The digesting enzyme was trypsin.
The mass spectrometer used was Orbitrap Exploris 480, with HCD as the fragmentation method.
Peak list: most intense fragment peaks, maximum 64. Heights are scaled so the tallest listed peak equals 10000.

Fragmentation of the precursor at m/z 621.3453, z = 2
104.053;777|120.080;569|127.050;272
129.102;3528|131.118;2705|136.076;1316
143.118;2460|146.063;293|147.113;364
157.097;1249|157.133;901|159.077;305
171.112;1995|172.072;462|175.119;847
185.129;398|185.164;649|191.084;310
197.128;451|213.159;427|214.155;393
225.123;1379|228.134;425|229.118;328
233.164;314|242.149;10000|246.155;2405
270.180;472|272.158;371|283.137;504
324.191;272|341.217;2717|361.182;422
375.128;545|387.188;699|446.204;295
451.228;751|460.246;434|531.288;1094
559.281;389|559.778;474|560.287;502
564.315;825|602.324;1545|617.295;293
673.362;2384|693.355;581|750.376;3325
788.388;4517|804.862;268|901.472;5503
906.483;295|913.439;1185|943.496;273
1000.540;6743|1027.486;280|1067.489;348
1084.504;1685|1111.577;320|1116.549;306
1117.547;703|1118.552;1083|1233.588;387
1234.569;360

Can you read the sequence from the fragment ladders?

The 2+ precursor at m/z 621.3453 corresponds to a neutral mass of 1240.676 Da.

With water plus a proton (19.018) as the starting point, the y ladder from the C-terminus reads:
y1 175.119: +156.101 = R
y2 246.155: +71.036 = A
y3 361.182: +115.027 = D
y4 460.246: +99.064 = V
y5 531.288: +71.042 = A
y6 602.324: +71.036 = A
y7 673.362: +71.038 = A
y8 788.388: +115.026 = D
y9 901.472: +113.084 = L/I
y10 1000.540: +99.068 = V
What is left from the last y ion to MH+: 241.14 = perhaps L/I + Q (order unknown)

b series, reading in from the N-terminus, initial value a proton (1.007):
b2 242.149: +241.142 = perhaps L/I + Q (order unknown)
b3 341.217: +99.068 = V

Result: [241.142]VLDAAAVDAR, incomplete where a mass is shown. Any L could be I.

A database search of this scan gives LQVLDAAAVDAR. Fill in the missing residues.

LQ weighs 241.143, for the gap of 241.142.
Its calculated mass is 1240.678 Da, and the precursor gives 1240.676.

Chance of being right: 99%
Identified fragments:
* 175.119 = y1
* 246.155 = y2
* 361.182 = y3
* 460.246 = y4
* 531.288 = y5
* 602.324 = y6
* 673.362 = y7
* 788.388 = y8
* 901.472 = y9
* 1000.540 = y10
* 242.149 = b2
* 341.217 = b3
* 1111.577 = y11-NH3
* 225.123 = b2-NH3
* 324.191 = b3-NH3
* 214.155 = a2
* 143.118 = internal AV-CO
* 171.112 = internal AV
* 185.164 = internal VL-CO
* 213.159 = internal VL
* 228.134 = internal QV
* 229.118 = internal LD
Apparently also in the isolation window: GVGNYGEIFER [z=2] - b2 157.097, y3 451.228, y4 564.315, y5 693.355, y6 750.376, y7 913.439, y8 1027.486, y9 1084.504